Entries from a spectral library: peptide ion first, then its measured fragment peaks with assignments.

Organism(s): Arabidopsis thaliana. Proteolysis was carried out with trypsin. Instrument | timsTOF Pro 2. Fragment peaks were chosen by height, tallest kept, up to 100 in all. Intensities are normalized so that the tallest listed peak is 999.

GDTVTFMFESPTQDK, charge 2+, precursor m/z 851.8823
233.083=66  256.095=77(b3-H2O)  274.105=50(b3)  294.112=61  299.007=76  309.161=187  345.181=90  355.163=77(b4-H2O)  357.147=62  373.172=240(b4)
381.141=67  390.197=56(y3)  403.162=63  405.219=57  421.176=50  428.216=97  438.202=60  446.217=65  448.226=123  448.264=59
451.171=67  456.218=120(b5-H2O)  462.234=71  470.191=108  474.224=565(b5)  480.166=67  486.208=85  496.256=91  520.215=67  529.242=51
532.273=57  540.244=70  552.210=55  561.234=61  576.292=54  582.201=53  585.252=101  585.273=362  588.299=310(y5)  590.246=62
593.286=75  603.283=173(b6-H2O)  609.329=71  621.288=216(b6)  630.370=53  631.251=63  641.299=67  642.247=99  653.252=67  656.797=66(y11-H2O(2+))
659.304=70  670.815=85  675.329=638(y6)  680.280=57  692.353=85  722.292=51  725.291=82  730.339=76  734.325=426(b7-H2O)  734.854=62
735.840=50  747.370=97  751.256=73  752.324=461(b7)  757.268=68  762.318=82  794.339=62  803.445=50  803.882=58  804.376=496(y7)
805.365=61  834.390=54  835.910=80  837.357=68  841.886=51  842.365=55  843.288=53  843.361=70(precursor-NH3(2+))  844.394=240  844.445=82
874.426=56  891.374=76  899.401=167(b8)  901.408=140  932.488=68  934.439=99  938.428=51  951.441=999(y8)  993.423=80  1029.436=97
1049.484=51  1055.494=61  1066.480=50  1082.482=931(y9)  1098.507=107  1115.563=57  1156.611=50  1229.565=221(y10)  1230.545=199  1330.590=218(y11)
Confidence in the match: very strong

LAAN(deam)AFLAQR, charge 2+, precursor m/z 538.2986
256.172=49  256.344=33  256.447=19  258.111=51  263.159=38  329.146=63(internal AAN(deam)A)  330.229=34  339.178=52  345.202=12  371.196=40(b4)
372.197=55  375.212=56  405.177=31(internal AN(deam)AF)  442.234=93(b5)  447.242=91  448.224=50  482.244=73  482.257=93  487.301=72(y4)  498.270=35
501.691=30  517.225=66  518.260=36  527.101=60  528.627=77  531.206=84  532.313=72  540.489=34  548.351=50  590.301=98
597.048=12  605.299=32  631.342=37  634.205=25  634.367=205(y5)  657.361=37  661.334=13  675.392=38  680.317=64  702.383=109(b7)
705.402=43(y6)  706.406=83  713.370=35  716.395=28  820.428=272(y7)  822.937=11  848.291=25  857.521=51  858.411=31  859.449=41
862.353=40  873.453=37  875.455=30  891.465=999(y8)  927.463=45  962.501=195(y9)  963.227=28  964.511=91  964.537=21  973.483=26
1075.592=382(precursor)
Confidence in the match: very strong

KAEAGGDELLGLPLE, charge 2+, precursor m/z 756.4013
211.149=49  303.964=23  306.162=86  324.121=51  334.159=145  340.191=75(y3-H2O)  347.162=28  358.200=498(y3)  370.248=61  391.090=21
401.265=36  413.133=55  429.195=36  442.237=28  447.241=55  471.278=34(y4)  474.115=40  487.251=52  492.756=56(b10(2+))  507.719=74
528.308=68(y5)  535.259=58  541.185=72  549.148=26  561.681=18  561.733=27  572.354=42  578.304=45  578.319=34  582.224=49
587.839=18  591.290=56  594.256=23  599.504=16  626.338=61(b13(2+))  629.284=25(b7)  639.280=40  640.214=51  641.291=34  650.319=30
656.280=30  667.411=34  673.320=27  678.307=41  688.358=35  697.319=66  714.922=42  722.330=32  733.396=32  739.337=74
740.313=23(b8-H2O)  741.332=30  758.332=73(b8)  811.388=17  820.338=40  821.412=20  825.503=33  828.396=19  834.349=46  837.371=25
837.462=15  843.416=20(a9)  857.396=55  867.440=22  871.411=132(b9)  894.454=23  913.421=70  913.515=33  914.514=42  923.422=27
928.436=48  933.444=23  955.492=53  957.486=31  969.490=36  973.581=34  984.497=119(b10)  985.493=130(b10+i)  988.122=24  1001.510=40
1019.426=22  1027.578=20  1041.342=35  1041.523=71(b11)  1042.526=75(b11+i)  1048.521=23  1064.569=27  1067.482=243  1126.603=42  1127.598=76
1127.628=45  1136.578=30(b12-H2O)  1139.588=19  1154.607=999(b12)  1158.597=39  1159.524=36  1222.598=24  1311.688=30  1361.511=20  1366.748=23
Confidence in the match: very strong